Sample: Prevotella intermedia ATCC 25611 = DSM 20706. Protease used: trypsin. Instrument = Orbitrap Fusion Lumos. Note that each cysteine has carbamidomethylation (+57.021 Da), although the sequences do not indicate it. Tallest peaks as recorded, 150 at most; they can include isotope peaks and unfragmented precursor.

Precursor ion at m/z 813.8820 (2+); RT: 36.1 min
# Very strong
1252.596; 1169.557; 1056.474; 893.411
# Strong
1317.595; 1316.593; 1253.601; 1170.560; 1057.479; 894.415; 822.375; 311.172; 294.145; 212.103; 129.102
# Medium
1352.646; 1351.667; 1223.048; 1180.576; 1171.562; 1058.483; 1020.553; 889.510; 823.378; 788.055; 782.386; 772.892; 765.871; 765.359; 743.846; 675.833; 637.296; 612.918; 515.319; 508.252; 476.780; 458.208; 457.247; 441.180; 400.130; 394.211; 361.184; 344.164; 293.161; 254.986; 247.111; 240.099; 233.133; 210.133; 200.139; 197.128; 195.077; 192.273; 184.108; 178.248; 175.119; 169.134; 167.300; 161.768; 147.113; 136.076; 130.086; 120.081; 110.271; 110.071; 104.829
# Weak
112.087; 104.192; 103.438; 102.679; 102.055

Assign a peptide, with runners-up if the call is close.
* NPVM(ox)IYAGQEFGER (99%)

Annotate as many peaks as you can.
1056.474 [y9]; 1252.596 [y11-CH4SO]; 893.411 [y8]; 1169.557 [y10]; 1316.593 [y11]; 822.375 [y7]; 311.172 [b3]; 1170.560 [y10 13C]; 894.415 [y8 13C]; 1253.601 [y11-CH4SO 13C]; 1057.479 [y9 13C]; 1317.595 [y11 13C]; 294.145 [b3-NH3]; 212.103 [b2]; 458.208 [b4]; 293.161 [b3-H2O]; 344.164 [int(PVM(ox))]; 1351.667 [y12-CH4SO]; 136.076 [immonium Y]; 441.180 [b4-NH3]; 508.252 [y4]; 823.378 [y7 13C]; 175.119 [y1]; 457.247 [int(PVM(ox)I)]; 637.296 [y5]; 184.108 [a2]; 169.134 [int(PV-CO)]; 1058.483 [y9 13C2]; 1171.562 [y10 13C2]; 361.184 [y3]; 197.128 [int(PV)]; 765.359 [y6]; 247.111 [int(VM(ox))]; 195.077 [b2-NH3]; 120.081 [immonium F]; 394.211 [b4-CH4SO]; 102.055 [immonium E]; 112.087 [immonium R-NH3]

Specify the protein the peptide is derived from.
Alpha-amylase (CTI18_09245, A0A2G8ID95), residues 390 to 403; number of other genes with the same peptide: 8.